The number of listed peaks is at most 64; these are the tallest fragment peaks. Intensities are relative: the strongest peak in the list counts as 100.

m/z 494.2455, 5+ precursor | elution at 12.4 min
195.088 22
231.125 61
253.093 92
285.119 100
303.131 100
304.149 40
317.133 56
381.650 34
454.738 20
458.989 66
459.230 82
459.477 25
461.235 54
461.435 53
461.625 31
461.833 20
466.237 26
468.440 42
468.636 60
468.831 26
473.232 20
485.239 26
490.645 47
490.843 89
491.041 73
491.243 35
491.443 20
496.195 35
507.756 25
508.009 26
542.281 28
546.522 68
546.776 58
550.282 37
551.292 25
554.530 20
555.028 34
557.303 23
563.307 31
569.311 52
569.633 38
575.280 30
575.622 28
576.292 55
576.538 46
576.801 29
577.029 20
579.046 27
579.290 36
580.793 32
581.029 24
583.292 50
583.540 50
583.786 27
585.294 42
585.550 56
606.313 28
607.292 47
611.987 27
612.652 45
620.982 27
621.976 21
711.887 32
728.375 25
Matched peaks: 285.119 y2 +HE; 550.282 y4 +HK; 607.292 y5 +G; 304.149 y5++; 583.292 y10++; 569.311 y14+++; 253.093 b2 +HD; 496.195 b4 +WG; 317.133 b5++ +H; 381.650 b6++ +E; 575.280 b14+++; 620.982 b15+++ +H; 728.375 b18+++ +GHK; 490.645 precursor-H2O^5; 490.843 precursor-NH3^5; 491.041 precursor-NH3^5 isotope; 491.243 precursor-NH3^5 2nd isotope; 491.443 precursor-NH3^5 3rd isotope
Plausible peptides:
1. HDWGHEKQRKHNLGHGHKHE, 0.90
Modified residues: none
Theoretical neutral mass: 2466.1914 Da
Matched intensity: 34%
Backbone bonds with an ion: 9 of 19
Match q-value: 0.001
Protein match: Kininogen-1 (KNG1, P01042)
Position in protein: 429-448
Taxon: Homo sapiens
Precursor neutral mass: 2466.191 Da
Stretches of unproven order: H1-D2, W3-G4, K7-K10, H11-G14, H17-K18, H19-E20

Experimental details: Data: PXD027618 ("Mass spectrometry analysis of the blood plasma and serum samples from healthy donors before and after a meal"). organism=Homo sapiens. Sample conditions: material: blood serum; clinical group: healthy; extract: endogenous peptides (below 10 kDa ultrafiltrate, C18 desalted). Proteolytic digestion was not part of the sample preparation. Recorded on Q Exactive HF.